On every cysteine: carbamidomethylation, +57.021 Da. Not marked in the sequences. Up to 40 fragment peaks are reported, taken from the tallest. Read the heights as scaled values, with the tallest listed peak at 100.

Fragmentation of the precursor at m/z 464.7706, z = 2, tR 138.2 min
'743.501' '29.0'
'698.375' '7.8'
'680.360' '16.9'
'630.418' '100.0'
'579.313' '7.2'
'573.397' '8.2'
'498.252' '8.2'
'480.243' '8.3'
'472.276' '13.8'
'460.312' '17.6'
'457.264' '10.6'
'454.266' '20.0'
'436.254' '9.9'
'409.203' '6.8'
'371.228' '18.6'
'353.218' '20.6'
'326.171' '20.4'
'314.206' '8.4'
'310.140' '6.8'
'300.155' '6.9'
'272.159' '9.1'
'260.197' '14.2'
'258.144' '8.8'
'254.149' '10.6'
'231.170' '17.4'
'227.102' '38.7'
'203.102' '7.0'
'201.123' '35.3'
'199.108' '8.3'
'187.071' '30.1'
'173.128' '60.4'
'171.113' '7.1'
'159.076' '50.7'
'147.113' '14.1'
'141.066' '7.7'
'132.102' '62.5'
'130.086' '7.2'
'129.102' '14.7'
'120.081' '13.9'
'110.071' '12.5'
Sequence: TVLGTPEVL
P(correct): 0.99
Elemental formula: C42H73N9O14; Matched intensity: 43%; Bond coverage: 6 of 8; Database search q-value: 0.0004; Source protein: Trifunctional enzyme subunit alpha, mitochondrial (HADHA, P40939); Residues: 167-175; Measured neutral mass: 927.527 Da; Residues the ladder does not order: T1-V2, P6-E7
Fragment annotation: 132.102 is y(1), 173.128 is a(2), 201.123 is b(2), 231.170 is y(2), 254.149 is int. LGT-H2O, 272.159 is int. LGT, 314.206 is b(3), 326.171 is int. PEV, 353.218 is b(4)-H2O, 371.228 is b(4), 454.266 is b(5)-H2O, 457.264 is y(4), 472.276 is b(5), 680.360 is b(7)-H2O, 698.375 is b(7)

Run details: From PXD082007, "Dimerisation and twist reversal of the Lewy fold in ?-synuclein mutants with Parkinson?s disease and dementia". Species: Homo sapiens. Protease used: trypsin. Fragmentation | HCD.